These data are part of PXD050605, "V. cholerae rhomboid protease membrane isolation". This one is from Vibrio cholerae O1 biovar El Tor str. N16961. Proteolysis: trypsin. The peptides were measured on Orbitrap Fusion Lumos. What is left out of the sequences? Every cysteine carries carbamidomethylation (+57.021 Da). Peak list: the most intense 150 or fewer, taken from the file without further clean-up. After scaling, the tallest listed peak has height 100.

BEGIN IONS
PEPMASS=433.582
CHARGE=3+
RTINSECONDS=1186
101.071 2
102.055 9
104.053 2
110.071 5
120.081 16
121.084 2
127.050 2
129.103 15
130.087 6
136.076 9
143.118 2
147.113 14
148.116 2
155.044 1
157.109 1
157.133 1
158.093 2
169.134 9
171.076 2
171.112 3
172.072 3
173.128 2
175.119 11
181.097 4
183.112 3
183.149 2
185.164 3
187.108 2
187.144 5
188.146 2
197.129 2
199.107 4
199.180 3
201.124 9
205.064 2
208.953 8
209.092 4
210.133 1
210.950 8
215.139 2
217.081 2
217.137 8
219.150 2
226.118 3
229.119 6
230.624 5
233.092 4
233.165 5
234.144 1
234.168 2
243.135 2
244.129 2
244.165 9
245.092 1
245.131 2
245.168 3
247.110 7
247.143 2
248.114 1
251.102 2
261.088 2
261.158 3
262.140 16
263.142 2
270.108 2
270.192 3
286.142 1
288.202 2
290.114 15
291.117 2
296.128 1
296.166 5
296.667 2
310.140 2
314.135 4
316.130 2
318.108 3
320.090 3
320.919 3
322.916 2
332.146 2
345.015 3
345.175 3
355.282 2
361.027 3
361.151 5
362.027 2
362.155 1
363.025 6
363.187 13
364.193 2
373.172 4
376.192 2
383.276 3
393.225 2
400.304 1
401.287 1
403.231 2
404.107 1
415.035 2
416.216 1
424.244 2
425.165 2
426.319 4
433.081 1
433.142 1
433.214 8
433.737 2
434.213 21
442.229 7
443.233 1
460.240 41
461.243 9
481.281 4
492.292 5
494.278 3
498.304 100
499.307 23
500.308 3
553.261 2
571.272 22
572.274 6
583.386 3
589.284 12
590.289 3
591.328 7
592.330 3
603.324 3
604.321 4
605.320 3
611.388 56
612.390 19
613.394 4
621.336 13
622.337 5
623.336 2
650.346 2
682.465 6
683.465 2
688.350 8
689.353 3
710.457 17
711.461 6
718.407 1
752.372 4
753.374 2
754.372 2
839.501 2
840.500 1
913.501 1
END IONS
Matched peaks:
b4: 498.304
b5: 611.388
y4: 460.240
b4 isotope: 499.307
y5-H2O: 571.272
b5 isotope: 612.390
b6: 710.457
y2: 262.140
y1-H2O: 129.103
y1: 147.113
y3: 363.187
y5: 589.284
int(ID-CO): 201.124
y4 isotope: 461.243
E immonium: 102.055
y6: 688.350
y4-H2O: 442.229
y5-H2O isotope: 572.274
y1-NH3: 130.087
int(ID): 229.119
a6: 682.465
b6 isotope: 711.461
y4++: 230.624
int(PTD): 314.135
int(PT): 199.107
int(PT-H2O): 181.097
b4-NH3: 481.281
b5 2nd isotope: 613.394
b3: 383.276
y3-H2O: 345.175
y5 isotope: 590.289
y6 isotope: 689.353
b4 2nd isotope: 500.308
b2: 270.192
int(PT-CO): 171.112
y2-H2O: 244.129
y2 isotope: 263.142
y3 isotope: 364.193
int(TD): 217.081
b7: 839.501
a6 isotope: 683.465
y1 isotope: 148.116
a3: 355.282
b7 isotope: 840.500
y4-H2O isotope: 443.233
y5-H2O++: 286.142
Best hit: RLIDIVEPTDK, 0.99
PTMs: none
Share of listed intensity explained: 57%
Bonds covered: 9 of 10
Source protein: Small ribosomal subunit protein uS10 (rpsJ, Q9KNY3)
Protein positions: 72-82
Species: Vibrio cholerae
Measured neutral mass: 1297.724 Da
Residues whose order the peaks leave open: R1-L2
Probable second peptide in the scan: LMEVFAR, charge 2, m/z 433.23; its peaks: y1 175.119, b2 245.131, y3 393.225, y4 492.292, y5 621.336, y6 752.372